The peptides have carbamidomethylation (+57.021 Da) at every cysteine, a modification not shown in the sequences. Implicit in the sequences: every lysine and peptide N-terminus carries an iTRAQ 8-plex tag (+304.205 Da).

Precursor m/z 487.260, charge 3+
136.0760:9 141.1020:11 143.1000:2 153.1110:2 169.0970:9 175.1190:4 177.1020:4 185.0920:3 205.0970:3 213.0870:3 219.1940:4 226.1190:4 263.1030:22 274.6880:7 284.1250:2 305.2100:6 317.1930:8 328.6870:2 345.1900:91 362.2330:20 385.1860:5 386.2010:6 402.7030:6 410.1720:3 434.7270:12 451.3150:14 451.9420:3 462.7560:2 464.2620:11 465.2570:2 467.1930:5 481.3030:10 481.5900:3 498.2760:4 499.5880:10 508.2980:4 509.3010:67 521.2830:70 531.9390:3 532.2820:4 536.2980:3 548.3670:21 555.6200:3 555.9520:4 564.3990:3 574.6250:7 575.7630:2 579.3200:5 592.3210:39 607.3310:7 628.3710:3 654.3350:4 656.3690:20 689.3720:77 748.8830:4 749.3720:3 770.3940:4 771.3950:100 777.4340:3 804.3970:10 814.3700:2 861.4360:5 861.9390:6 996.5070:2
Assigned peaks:
175.1190 y(1)
317.1930 y(3)
464.2620 y(4)
521.2830 y(5)
592.3210 y(6)
689.3720 y(7)
345.1900 y(7)^2
804.3970 y(8)
402.7030 y(8)^2
362.2330 b(1)
509.3010 b(2)
656.3690 b(3)
771.3950 b(4)
996.5070 b(7)
481.3030 a(2)
628.3710 a(3)
141.1020 internal PA-CO
169.0970 internal PA
177.1020 internal GF-CO
185.0920 internal DP-CO
205.0970 internal GF
213.0870 internal DP
226.1190 internal PAG
263.1030 internal FD
284.1250 internal DPA
410.1720 internal FFD
305.2100 tag ion
Top hit: GFFDPAGFAAR [0.99]
Formula: C62[13C]7H98N17[15N]O17
Bond coverage: 9 of 10
Residues whose order the peaks leave open: none

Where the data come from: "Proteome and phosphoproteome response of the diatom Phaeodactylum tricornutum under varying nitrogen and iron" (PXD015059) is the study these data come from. The sample was sourced from Phaeodactylum tricornutum. Sample conditions: material: cells. Proteins were digested with trypsin. The measurements were made on LTQ Orbitrap Velos.